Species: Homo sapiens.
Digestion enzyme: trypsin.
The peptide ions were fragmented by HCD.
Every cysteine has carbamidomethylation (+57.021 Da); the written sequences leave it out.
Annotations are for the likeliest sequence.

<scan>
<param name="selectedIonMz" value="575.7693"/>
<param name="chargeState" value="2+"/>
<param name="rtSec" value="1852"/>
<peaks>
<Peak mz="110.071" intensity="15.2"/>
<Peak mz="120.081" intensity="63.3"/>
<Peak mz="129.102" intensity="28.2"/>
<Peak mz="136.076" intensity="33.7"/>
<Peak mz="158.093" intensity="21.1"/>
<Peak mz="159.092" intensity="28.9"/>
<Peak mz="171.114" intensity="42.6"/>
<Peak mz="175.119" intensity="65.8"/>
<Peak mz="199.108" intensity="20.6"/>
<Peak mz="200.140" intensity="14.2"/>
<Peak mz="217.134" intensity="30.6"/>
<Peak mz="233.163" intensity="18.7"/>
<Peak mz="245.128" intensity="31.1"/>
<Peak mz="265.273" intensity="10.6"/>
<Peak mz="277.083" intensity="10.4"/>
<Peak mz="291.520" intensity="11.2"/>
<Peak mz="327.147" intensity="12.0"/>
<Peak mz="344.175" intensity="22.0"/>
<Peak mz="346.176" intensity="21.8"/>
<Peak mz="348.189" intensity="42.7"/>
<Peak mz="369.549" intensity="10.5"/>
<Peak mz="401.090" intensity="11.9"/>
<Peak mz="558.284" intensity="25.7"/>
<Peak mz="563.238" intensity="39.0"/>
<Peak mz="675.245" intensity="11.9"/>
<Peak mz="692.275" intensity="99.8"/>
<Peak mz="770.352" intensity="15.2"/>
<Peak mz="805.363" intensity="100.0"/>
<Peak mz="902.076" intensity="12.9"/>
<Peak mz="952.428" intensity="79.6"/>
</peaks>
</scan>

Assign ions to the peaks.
{"y(1) +R": 175.119, "y(5)": 563.238, "y(6) +E": 692.275, "y(7) +I": 805.363, "y(8) +F": 952.428, "b(2) +TP": 199.108, "b(3) +F": 346.176, "y(1)-NH3": 158.093, "y(6)-NH3": 675.245, "a(2)": 171.114, "internal PF-CO": 217.134, "internal PF": 245.128, "F immonium": 120.081}

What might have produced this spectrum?
TPFIECNGGR 0.99